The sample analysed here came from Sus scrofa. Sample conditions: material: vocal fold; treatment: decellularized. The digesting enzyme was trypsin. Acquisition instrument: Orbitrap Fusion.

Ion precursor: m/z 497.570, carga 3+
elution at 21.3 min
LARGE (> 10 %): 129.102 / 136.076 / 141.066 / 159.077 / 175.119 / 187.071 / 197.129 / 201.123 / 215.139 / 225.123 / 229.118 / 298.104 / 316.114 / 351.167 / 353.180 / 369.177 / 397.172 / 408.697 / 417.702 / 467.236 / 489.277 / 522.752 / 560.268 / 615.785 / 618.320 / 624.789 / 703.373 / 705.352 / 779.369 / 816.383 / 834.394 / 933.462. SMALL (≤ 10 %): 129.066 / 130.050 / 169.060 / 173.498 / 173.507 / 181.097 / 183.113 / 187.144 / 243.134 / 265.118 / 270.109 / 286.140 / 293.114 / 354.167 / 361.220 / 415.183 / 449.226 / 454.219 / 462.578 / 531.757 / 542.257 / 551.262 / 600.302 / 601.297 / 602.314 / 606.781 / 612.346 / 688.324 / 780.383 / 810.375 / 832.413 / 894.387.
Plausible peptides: {"ELEGEVESEQK[Carboxymethyl]R": 0.75, "something else": 0.25}
Measured neutral mass: 1489.688 Da
Fragment annotation:
175.119	y1
361.220	y2
489.277	y3
618.320	y4
705.352	y5
353.180	y5++
834.394	y6
417.702	y6++
933.462	y7
467.236	y7++
531.757	y8++
560.268	y9++
624.789	y10++
243.134	b2
601.297	y4-NH3
688.324	y5-NH3
816.383	y6-H2O
408.697	y6-H2O++
522.752	y8-H2O++
551.262	y9-H2O++
615.785	y10-H2O++
225.123	b2-H2O
354.167	b3-H2O
215.139	a2
159.077	int EG-CO
169.060	int EG-H2O
187.071	int EG
201.123	int EV-CO
229.118	int EV
286.140	int GEV
298.104	int EGE-H2O
316.114	int EGE
415.183	int EGEV